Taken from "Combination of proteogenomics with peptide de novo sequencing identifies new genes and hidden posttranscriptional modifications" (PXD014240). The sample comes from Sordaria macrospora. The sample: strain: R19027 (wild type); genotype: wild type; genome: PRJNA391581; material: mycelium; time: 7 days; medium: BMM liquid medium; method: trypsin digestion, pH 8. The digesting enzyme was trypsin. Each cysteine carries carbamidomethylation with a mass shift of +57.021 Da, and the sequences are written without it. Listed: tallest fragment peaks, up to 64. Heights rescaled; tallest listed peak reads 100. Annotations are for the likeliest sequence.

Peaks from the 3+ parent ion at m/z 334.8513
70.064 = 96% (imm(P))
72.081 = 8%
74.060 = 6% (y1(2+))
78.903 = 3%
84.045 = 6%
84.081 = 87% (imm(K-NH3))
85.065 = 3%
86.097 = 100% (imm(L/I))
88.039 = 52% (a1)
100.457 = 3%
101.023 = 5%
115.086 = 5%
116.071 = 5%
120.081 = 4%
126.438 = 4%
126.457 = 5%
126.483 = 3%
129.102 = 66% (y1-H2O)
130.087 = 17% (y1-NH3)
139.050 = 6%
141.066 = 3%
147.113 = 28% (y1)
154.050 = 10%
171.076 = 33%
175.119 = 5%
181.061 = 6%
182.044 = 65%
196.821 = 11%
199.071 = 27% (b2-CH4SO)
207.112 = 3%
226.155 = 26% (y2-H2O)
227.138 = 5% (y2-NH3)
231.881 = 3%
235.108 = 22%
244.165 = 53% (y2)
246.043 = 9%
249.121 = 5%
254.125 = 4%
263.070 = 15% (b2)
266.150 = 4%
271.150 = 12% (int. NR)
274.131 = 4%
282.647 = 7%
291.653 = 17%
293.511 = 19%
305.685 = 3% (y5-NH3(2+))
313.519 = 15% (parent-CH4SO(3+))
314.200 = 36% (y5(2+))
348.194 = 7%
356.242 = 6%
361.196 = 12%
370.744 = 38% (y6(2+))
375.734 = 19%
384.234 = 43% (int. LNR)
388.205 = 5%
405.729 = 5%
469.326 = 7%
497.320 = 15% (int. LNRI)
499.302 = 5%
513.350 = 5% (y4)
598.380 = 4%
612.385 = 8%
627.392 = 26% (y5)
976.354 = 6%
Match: DM[Oxidation]LNRIPK (near certain)
Modifications: oxidation on M2
Theoretical neutral mass: 1001.5328 Da
Precursor error: -0.7 ppm
Neutral mass: 1001.532 Da